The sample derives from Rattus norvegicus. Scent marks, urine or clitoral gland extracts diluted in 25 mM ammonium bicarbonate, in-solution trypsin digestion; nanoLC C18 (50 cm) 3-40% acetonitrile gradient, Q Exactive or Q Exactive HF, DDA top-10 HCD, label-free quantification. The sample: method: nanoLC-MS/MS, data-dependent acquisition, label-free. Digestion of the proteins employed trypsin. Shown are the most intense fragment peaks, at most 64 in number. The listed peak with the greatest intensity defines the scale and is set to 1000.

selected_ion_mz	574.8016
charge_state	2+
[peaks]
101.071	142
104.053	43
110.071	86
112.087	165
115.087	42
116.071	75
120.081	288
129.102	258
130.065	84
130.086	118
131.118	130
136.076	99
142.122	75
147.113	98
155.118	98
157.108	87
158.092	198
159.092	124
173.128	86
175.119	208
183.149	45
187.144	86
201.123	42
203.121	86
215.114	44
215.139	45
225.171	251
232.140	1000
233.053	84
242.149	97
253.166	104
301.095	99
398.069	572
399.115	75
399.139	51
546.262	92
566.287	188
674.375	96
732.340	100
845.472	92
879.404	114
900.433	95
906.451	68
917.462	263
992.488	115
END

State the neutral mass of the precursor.
Result 1147.589 Da; calc: (m/z − 1.00728) × 2.

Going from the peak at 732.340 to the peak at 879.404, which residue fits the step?
Observed difference: 147.064. Matching residue: phenylalanine (F). Residue mass: 147.068.

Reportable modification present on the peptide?
No modification to report.

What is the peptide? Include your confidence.
RLFWAQDGR, 99%

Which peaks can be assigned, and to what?
101.071 -> immonium Q | 112.087 -> immonium R-NH3 | 120.081 -> immonium F | 157.108 -> y1-H2O | 158.092 -> y1-NH3 | 159.092 -> immonium W | 175.119 -> y1 | 215.114 -> y2-NH3 | 232.140 -> y2 | 253.166 -> b2-NH3 | 546.262 -> y5 | 566.287 -> precursor-NH3²⁺ | 674.375 -> b5 | 732.340 -> y6 | 879.404 -> y7 | 900.433 -> b7-NH3 | 917.462 -> b7 | 992.488 -> y8

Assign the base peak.
The peak at m/z 232.140 is y2: the last 2 residues (GR), charge 1+.

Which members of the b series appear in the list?
b5 and b7.

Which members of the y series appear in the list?
y1, y2, y5, y6, y7 and y8.